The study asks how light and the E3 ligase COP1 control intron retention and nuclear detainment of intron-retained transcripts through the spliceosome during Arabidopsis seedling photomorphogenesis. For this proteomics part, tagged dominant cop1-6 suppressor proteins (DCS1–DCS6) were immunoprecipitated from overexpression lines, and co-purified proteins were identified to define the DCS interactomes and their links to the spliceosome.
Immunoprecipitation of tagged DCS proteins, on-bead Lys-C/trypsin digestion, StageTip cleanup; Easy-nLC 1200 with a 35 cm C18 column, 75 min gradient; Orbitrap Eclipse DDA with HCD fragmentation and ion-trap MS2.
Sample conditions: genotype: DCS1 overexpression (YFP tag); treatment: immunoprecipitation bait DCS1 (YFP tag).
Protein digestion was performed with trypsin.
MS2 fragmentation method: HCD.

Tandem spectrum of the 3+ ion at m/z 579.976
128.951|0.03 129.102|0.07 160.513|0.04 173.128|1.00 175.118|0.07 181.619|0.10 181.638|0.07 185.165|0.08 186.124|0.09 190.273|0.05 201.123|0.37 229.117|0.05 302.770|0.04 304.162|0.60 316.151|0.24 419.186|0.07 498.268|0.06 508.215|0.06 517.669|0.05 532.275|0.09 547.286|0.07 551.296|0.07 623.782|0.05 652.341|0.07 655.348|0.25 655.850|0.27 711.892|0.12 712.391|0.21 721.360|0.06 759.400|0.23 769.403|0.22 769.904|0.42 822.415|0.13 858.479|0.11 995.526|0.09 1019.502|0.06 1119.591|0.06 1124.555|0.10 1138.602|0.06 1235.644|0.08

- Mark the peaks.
  y1+ at 175.118, y2+ at 304.162, y3+ at 419.186, y4+ at 532.275, y6+ at 759.400, y8+ at 995.526, y8++ at 498.268, y11++ at 655.348, y12++ at 711.892, y13++ at 769.403, b2+ at 201.123, b3+ at 316.151, b10++ at 547.286, y10-NH3+ at 1235.644, a2+ at 173.128, int(GK) at 186.124, int(LD) at 229.117, y11++ 13C at 655.850

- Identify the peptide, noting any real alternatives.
  SLDIGKEHVNLIDER 99%

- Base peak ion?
  That's a2+ at m/z 173.128, in other words the first 2 residues (SL), charge 1+, minus CO.